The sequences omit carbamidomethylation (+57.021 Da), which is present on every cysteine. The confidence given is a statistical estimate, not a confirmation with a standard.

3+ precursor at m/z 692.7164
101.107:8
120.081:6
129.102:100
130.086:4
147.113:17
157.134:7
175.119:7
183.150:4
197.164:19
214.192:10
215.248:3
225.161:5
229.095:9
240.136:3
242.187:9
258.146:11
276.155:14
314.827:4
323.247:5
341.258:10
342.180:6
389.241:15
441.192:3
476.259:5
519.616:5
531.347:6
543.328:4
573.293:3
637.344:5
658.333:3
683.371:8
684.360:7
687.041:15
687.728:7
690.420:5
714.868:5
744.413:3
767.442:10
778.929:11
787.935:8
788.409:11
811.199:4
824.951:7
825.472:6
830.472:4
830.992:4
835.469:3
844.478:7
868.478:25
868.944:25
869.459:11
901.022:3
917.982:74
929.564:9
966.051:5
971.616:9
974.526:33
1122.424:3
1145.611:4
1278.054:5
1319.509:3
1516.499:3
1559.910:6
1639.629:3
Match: KIVSDYQRDPAITSILEK, good
Mods: none; Molecular formula: C92H154N24O30; Mass error: +0.5 ppm; Intensity explained: 50%; Source protein: Carboxypeptidase A4 (CPA4, Q9UI42); Species: Homo sapiens
Labelled peaks:
| m/z | ion |
|---|---|
| 147.113 | y1 |
| 276.155 | y2 |
| 389.241 | y3 |
| 917.982 | y16^2 |
| 974.526 | y17^2 |
| 242.187 | b2 |
| 341.258 | b3 |
| 129.102 | y1-18 |
| 130.086 | y1-17 |
| 258.146 | y2-18 |
| 225.161 | b2-17 |
| 323.247 | b3-18 |
| 101.107 | a1 |
| 214.192 | a2 |
| 687.041 | precursor-17^3 |

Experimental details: Organism(s): Homo sapiens. Cleavage enzyme: trypsin. Fragmented by HCD.